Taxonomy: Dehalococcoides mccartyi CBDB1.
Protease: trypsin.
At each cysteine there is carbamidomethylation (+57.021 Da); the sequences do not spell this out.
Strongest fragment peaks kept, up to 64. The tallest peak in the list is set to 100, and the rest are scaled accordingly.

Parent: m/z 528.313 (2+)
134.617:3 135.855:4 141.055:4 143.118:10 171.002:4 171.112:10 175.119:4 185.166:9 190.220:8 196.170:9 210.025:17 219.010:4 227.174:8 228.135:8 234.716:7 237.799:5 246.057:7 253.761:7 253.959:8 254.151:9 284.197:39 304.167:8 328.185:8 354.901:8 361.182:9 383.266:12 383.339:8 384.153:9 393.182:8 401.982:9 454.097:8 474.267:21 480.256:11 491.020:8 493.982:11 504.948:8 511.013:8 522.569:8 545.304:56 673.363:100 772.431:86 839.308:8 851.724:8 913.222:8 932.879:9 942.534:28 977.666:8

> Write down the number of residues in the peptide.
The peptide has 10 residues.

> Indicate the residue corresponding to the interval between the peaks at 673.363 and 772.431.
The two peaks differ by 99.068; this matches valine (V), residue mass 99.068.

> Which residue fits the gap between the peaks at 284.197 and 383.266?
The gap amounts to 99.069; the matching residue is valine (V) at residue mass 99.068.

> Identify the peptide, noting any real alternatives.
LGIVQALEGR (99%)

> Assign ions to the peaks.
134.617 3 unassigned
135.855 4 unassigned
141.055 4 unassigned
143.118 10 a2
171.002 4 unassigned
171.112 10 b2
175.119 4 y1
185.166 9 unassigned
190.220 8 unassigned
196.170 9 unassigned
210.025 17 unassigned
219.010 4 unassigned
227.174 8 unassigned
228.135 8 int. VQ
234.716 7 unassigned
237.799 5 unassigned
246.057 7 unassigned
253.761 7 unassigned
253.959 8 unassigned
254.151 9 unassigned
284.197 39 b3
304.167 8 unassigned
328.185 8 unassigned
354.901 8 unassigned
361.182 9 y3
383.266 12 b4
383.339 8 unassigned
384.153 9 unassigned
393.182 8 unassigned
401.982 9 unassigned
454.097 8 unassigned
474.267 21 y4
480.256 11 unassigned
491.020 8 unassigned
493.982 11 unassigned
504.948 8 unassigned
511.013 8 unassigned
522.569 8 unassigned
545.304 56 y5
673.363 100 y6
772.431 86 y7
839.308 8 unassigned
851.724 8 unassigned
913.222 8 unassigned
932.879 9 unassigned
942.534 28 y9
977.666 8 unassigned

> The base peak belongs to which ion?
m/z 673.363 is assigned as y6, that is, the last 6 residues (QALEGR), charge 1+.

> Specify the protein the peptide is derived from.
Branched chain amino acid ABC transporter,ATP-binding protein (cbdbA895, A0A916KMH9), residues 82 to 91.

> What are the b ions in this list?
b2, b3 and b4.

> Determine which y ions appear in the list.
y1, y3, y4, y5, y6, y7 and y9.